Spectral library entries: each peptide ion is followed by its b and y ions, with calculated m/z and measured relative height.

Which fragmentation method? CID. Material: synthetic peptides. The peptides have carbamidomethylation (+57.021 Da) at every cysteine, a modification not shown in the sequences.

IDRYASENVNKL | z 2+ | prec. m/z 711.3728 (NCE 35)
229.118[0.004] b2 | 260.197[0.137] y2 | 374.240[0.160] y3 | 385.219[0.098] b3 | 402.217[0.014] y7^2
418.201[0.002] b7^2 | 473.308[0.095] y4 | 475.222[0.078] b8^2 | 524.757[0.067] b9^2 | 548.283[0.081] b4
581.778[0.050] b10^2 | 587.351[0.219] y5 | 597.317[0.654] y10^2 | 619.320[0.323] b5 | 645.826[0.242] b11^2
654.831[0.613] y11^2 | 706.352[0.006] b6 | 716.394[0.001] y6 | 803.426[0.091] y7 | 835.394[0.368] b7
874.463[0.033] y8 | 949.437[0.374] b8 | 1037.526[0.076] y9 | 1048.506[1.000] b9 | 1162.549[0.713] b10
1193.627[0.003] y10 | 1290.644[0.020] b11 | 1308.654[0.003] y11

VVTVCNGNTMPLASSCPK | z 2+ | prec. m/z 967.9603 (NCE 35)
300.192[0.007] b3 | 399.260[0.013] b4 | 404.196[0.022] y3 | 491.228[0.086] y4 | 559.291[0.025] b5
578.260[0.187] y5 | 603.286[0.006] y11^2 | 631.797[0.017] y12^2 | 649.297[0.149] y6 | 673.334[0.016] b6
730.355[0.035] b7 | 762.381[0.038] y7 | 768.834[0.036] y14^2 | 818.368[0.126] y15^2 | 844.398[0.046] b8
859.434[1.000] y8 | 868.892[0.127] y16^2 | 918.426[0.037] y17^2 | 945.446[0.100] b9 | 990.475[0.196] y9
1076.486[0.137] b10 | 1091.522[0.102] y10 | 1173.539[0.010] b11 | 1205.565[0.055] y11 | 1262.587[0.129] y12
1286.623[0.057] b12 | 1357.660[0.079] b13 | 1376.630[0.104] y13 | 1444.692[0.080] b14 | 1536.660[0.133] y14
1635.729[0.003] y15 | 1691.755[0.045] b16 | 1788.808[0.023] b17

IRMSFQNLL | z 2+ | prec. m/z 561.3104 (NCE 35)
244.636[0.007] b4^2 | 245.186[0.055] y2 | 270.192[0.028] b2 | 318.170[0.005] b5^2 | 359.229[0.027] y3
382.200[0.018] b6^2 | 401.233[0.014] b3 | 439.221[0.159] b7^2 | 487.287[0.239] y4 | 488.265[0.014] b4
495.763[1.000] b8^2 | 504.768[0.181] y8^2 | 634.356[0.017] y5 | 635.333[0.031] b5 | 721.388[0.012] y6
763.392[0.075] b6 | 852.428[0.030] y7 | 877.435[0.148] b7 | 990.519[0.070] b8 | 1008.530[0.004] y8

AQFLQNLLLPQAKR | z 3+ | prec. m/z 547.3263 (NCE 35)
175.119[0.024] y1 | 187.629[0.019] y3^2 | 200.103[0.372] b2 | 251.658[0.008] y4^2 | 300.185[0.114] y5^2
303.214[0.008] y2 | 347.171[0.173] b3 | 356.727[0.069] y6^2 | 374.251[0.010] y3 | 413.269[0.074] y7^2
460.255[0.060] b4 | 469.811[0.025] y8^2 | 502.310[0.036] y4 | 526.832[1.000] y9^2 | 590.862[0.199] y10^2
599.362[0.123] y5 | 702.357[0.011] b6 | 712.446[0.083] y6 | 733.430[0.007] b13^2 | 784.967[0.020] y13^2
815.441[0.015] b7 | 825.531[0.028] y7 | 928.525[0.021] b8 | 938.615[0.004] y8 | 1041.609[0.012] b9
1052.657[0.002] y9 | 1138.662[0.002] b10 | 1180.716[0.001] y10 | 1266.720[0.003] b11

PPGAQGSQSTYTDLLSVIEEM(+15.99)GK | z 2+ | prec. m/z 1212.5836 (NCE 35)
351.170[0.027] y3 | 451.230[0.068] b5 | 480.212[0.078] y4 | 508.251[0.017] b6 | 595.283[0.071] b7
609.255[0.208] y5 | 625.321[0.028] y11^2 | 675.845[0.016] y12^2 | 722.339[0.212] y6 | 723.342[0.129] b8
757.376[0.071] y13^2 | 807.900[0.029] y14^2 | 810.374[0.077] b9 | 821.407[0.145] y7 | 851.416[0.054] y15^2
908.439[0.447] y8 | 911.422[0.124] b10 | 915.445[0.022] y16^2 | 987.472[0.022] y18^2 | 1021.523[0.223] y9
1051.502[0.012] y19^2 | 1074.485[0.132] b11 | 1115.531[0.052] y21^2 | 1134.608[0.543] y10 | 1164.057[0.179] y22^2
1249.634[0.204] y11 | 1290.560[1.000] b13 | 1350.682[0.252] y12 | 1403.644[0.144] b14 | 1513.745[0.160] y13
1516.728[0.434] b15 | 1603.760[0.085] b16 | 1614.793[0.106] y14 | 1701.825[0.111] y15 | 1702.828[0.229] b17
1815.912[0.339] b18 | 1829.884[0.016] y16 | 1916.916[0.054] y17 | 1944.955[0.192] b19 | 1973.937[0.049] y18

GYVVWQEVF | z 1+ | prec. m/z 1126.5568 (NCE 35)
394.197[0.002] y3 | 419.229[0.031] b4 | 522.256[0.029] y4 | 605.308[0.086] b5 | 708.335[0.067] y5
733.367[0.128] b6 | 807.404[0.014] y6 | 862.409[0.383] b7 | 906.472[0.010] y7 | 961.478[1.000] b8

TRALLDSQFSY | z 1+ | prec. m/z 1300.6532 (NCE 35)
416.182[0.009] y3 | 442.277[0.029] b4 | 544.240[0.003] y4 | 555.361[0.087] b5 | 631.272[0.008] y5
670.388[1.000] b6 | 746.299[0.010] y6 | 757.420[0.017] b7 | 859.383[0.011] y7 | 885.479[0.031] b8
972.467[0.014] y8 | 1032.547[0.027] b9 | 1043.504[0.003] y9 | 1119.579[0.051] b10 | 1199.605[0.008] y10

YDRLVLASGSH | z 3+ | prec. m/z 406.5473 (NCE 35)
122.058[0.001] y2^2 | 156.077[0.278] y1 | 194.085[0.052] y4^2 | 218.103[0.002] b3^2 | 229.603[0.166] y5^2
243.109[0.023] y2 | 274.645[0.017] b4^2 | 279.098[0.026] b2 | 286.145[0.378] y6^2 | 300.130[0.246] y3
324.179[0.423] b5^2 | 335.680[0.017] y7^2 | 380.721[0.614] b6^2 | 387.162[0.763] y4 | 392.222[0.036] y8^2
416.240[0.256] b7^2 | 435.199[0.022] b3 | 458.199[1.000] y5 | 470.272[0.062] y9^2 | 488.267[0.014] b9^2
527.786[0.084] y10^2 | 531.783[0.009] b10^2 | 548.283[0.246] b4 | 571.283[0.381] y6 | 647.351[0.675] b5
670.352[0.013] y7 | 760.435[0.173] b6 | 783.436[0.001] y8 | 831.472[0.032] b7

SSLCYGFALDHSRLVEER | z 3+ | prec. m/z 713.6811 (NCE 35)
217.106[0.002] y3^2 | 288.155[0.021] b3 | 304.162[0.066] y2 | 323.182[0.005] y5^2 | 401.233[0.012] y6^2
433.204[0.013] y3 | 444.749[0.020] y7^2 | 448.186[0.034] b4 | 513.278[0.115] y8^2 | 532.273[0.013] y4
570.791[0.059] y9^2 | 611.249[0.037] b5 | 626.277[0.038] b11^2 | 627.333[0.115] y10^2 | 645.357[0.024] y5
662.852[0.236] y11^2 | 668.271[0.047] b6 | 669.793[0.043] b12^2 | 736.386[0.142] y12^2 | 747.843[0.019] b13^2
764.897[0.933] y13^2 | 801.458[0.006] y6 | 804.385[0.019] b14^2 | 815.339[0.020] b7 | 846.429[1.000] y14^2
886.376[0.012] b8 | 888.490[0.033] y7 | 918.441[0.264] b16^2 | 926.444[0.913] y15^2 | 982.962[0.291] b17^2
982.986[0.291] y16^2 | 999.460[0.010] b9 | 1025.549[0.024] y8 | 1026.502[0.019] y17^2 | 1114.487[0.008] b10
1140.576[0.006] y9 | 1251.546[0.011] b11 | 1253.660[0.005] y10 | 1338.578[0.002] b12 | 1528.787[0.001] y13